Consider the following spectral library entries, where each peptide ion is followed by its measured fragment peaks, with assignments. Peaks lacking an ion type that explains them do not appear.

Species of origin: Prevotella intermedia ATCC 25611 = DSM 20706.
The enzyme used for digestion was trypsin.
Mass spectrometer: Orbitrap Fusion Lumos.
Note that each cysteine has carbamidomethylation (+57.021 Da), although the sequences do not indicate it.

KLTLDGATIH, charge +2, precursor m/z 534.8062
(84.081;37) imm K-NH3
(86.097;13) imm L/I
(101.108;8) a1
(110.072;22) imm H
(156.078;100) y1
(187.145;4) internal-LT-CO
(214.193;3) a2
(215.141;3) internal-LT
(224.178;6) b2-H2O
(225.161;5) b2-NH3
(242.188;13) b2
(269.163;14) y2
(326.211;2) b3-NH3
(343.237;3) b3
(345.143;3) internal-DGAT
(370.211;7) y3
(428.327;2) a4
(441.250;2) y4
(456.322;4) b4
(498.271;15) y5
(525.805;9) prec-H2O²⁺
(526.303;10) prec-H2O²⁺+i
(571.351;4) b5
(613.299;17) y6
(699.409;5) b7
(726.384;13) y7
(782.447;7) b8-H2O
(800.458;9) b8
(809.421;4) y8-H2O
(827.433;42) y8
(885.548;4) a9
(895.533;6) b9-H2O
(913.543;10) b9
(922.506;3) y9-H2O
(940.517;15) y9
Conf.: secure